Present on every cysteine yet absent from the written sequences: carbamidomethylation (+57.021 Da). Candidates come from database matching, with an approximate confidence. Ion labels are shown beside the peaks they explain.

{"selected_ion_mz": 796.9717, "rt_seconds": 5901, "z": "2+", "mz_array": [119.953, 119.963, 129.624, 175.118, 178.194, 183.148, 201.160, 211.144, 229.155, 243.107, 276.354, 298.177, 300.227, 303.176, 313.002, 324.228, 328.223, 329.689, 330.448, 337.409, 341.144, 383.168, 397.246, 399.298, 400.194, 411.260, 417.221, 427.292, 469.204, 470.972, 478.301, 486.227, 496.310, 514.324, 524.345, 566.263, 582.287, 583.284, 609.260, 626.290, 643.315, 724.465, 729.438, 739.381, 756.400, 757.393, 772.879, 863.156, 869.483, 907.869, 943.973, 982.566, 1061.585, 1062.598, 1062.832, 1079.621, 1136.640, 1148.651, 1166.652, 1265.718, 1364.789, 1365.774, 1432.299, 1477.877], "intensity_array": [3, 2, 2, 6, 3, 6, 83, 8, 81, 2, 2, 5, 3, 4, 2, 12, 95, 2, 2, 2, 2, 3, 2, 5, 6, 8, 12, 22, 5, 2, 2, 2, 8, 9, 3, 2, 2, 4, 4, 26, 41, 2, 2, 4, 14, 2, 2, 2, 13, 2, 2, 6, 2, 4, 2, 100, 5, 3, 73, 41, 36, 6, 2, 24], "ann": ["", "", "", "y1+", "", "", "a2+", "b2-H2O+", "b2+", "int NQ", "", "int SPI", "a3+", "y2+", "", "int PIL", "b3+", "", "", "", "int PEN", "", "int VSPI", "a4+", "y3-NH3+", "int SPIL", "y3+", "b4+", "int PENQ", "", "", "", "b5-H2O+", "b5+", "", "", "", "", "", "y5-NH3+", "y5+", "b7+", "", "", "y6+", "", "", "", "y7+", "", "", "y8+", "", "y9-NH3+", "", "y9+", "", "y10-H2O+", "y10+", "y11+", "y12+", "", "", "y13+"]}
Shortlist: {"(me2)-SIVVSPILIPENQR": "90%"}
Modifications: dimethylation on the N-terminus | Monoisotopic mass: 1591.9297 Da | Share of listed intensity explained: 90% | Cleavages seen: 12 of 13 | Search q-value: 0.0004 | Measured neutral mass: 1591.929 Da

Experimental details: Organism: Mus musculus. Experimental condition: strain: C57BL/6; material: primary cortical neurons (embryonic, 7 days in vitro); medium: neurobasal medium with B27; extract: N-terminal peptide enrichment (TAILS); fraction: fraction 2. Proteins were cut into peptides with trypsin. MS/MS on LTQ Orbitrap, fragmentation by HCD.